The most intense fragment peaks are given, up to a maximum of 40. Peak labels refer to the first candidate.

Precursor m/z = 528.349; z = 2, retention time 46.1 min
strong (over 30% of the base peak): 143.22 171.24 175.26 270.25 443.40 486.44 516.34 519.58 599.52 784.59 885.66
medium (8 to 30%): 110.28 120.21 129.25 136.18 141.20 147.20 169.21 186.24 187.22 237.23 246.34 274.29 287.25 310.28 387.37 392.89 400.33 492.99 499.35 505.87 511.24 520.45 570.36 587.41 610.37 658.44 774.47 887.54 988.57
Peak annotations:
- 175.26: y1
- 274.29: y2
- 387.37: y3
- 486.44: y4
- 599.52: y5
- 784.59: y6
- 392.89: y6^2+
- 885.66: y7
- 443.40: y7^2+
- 492.99: y8^2+
- 171.24: b2
- 570.36: b5
- 143.22: a2
- 519.58: precursor-18^2+
Potential peptides: {"AVTK(cam)LVLVR": "likely, 75%"}
Precursor neutral mass: 1054.683 Da

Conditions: The study asks whether mass spectrometry can characterise the proteome of the giant Salmonella phage SPN3US during liquid infection of Salmonella Typhimurium. Cultures were infected with phage or mock-infected with buffer and sampled at several time points after infection. Whole-cell proteins were separated by SDS-PAGE and each lane was cut into slices for LC-MS/MS. Sample details: organism: Salmonella enterica serovar Typhimurium; material: cells; medium: M9CA medium with glucose. Protein cleavage by trypsin. The mass spectrometer was Orbitrap Fusion Lumos. MS2 resolution: low (0.5 m/z tolerance).